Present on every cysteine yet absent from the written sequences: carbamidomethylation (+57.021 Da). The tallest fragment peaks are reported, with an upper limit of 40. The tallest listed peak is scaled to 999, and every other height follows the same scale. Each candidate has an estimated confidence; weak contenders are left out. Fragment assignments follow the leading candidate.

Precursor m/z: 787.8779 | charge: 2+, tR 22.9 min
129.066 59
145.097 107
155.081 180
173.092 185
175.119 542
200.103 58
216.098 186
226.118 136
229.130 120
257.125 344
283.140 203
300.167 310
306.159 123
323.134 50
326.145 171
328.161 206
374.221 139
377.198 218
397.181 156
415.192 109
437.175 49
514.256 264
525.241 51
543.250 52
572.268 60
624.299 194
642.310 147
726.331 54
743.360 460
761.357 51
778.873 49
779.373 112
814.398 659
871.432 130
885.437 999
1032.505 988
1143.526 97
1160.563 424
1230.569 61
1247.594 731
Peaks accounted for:
  175.119 y1 +R
  306.159 y2 +M
  377.198 y3 +A
  514.256 y4 +H
  642.310 y5 +Q
  743.360 y6 +T
  814.398 y7 +A
  885.437 y8 +A
  1032.505 y9 +F
  1160.563 y10 +Q
  1247.594 y11 +S
  624.299 y11++
  129.066 b2 +AG
  200.103 b3 +A
  257.125 b4 +G
  328.161 b5 +A
  415.192 b6 +S
  543.250 b7 +Q
  761.357 b9 +FA
  726.331 y6-NH3
  1143.526 y10-NH3
  572.268 y10-NH3++
  1230.569 y11-NH3
  397.181 b6-H2O
  525.241 b7-H2O
  229.130 a4
  300.167 a5
  778.873 precursor-H2O++
  779.373 precursor-NH3++
  145.097 AT-CO internal
  155.081 AT-H2O internal
  173.092 AT internal
  216.098 SQ internal
Best match: AGAGASQFAATQHAMR
How sure: very high
Other possibilities: none
Modifications: none | Calculated mass: 1573.7420 Da | Intensity explained: 90% | Backbone bonds with an ion: 14 of 15 | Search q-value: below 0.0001 | Observed mass: 1573.741 Da | Residues the ladder does not order: A1-G2

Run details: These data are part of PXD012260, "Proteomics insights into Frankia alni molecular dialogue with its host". The sample was prepared from Frankia alni ACN14a. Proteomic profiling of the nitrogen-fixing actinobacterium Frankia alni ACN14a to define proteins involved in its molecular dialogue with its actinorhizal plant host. Experimental condition: strain: ACN14a. Protease used: trypsin. These spectra were measured on Q Exactive.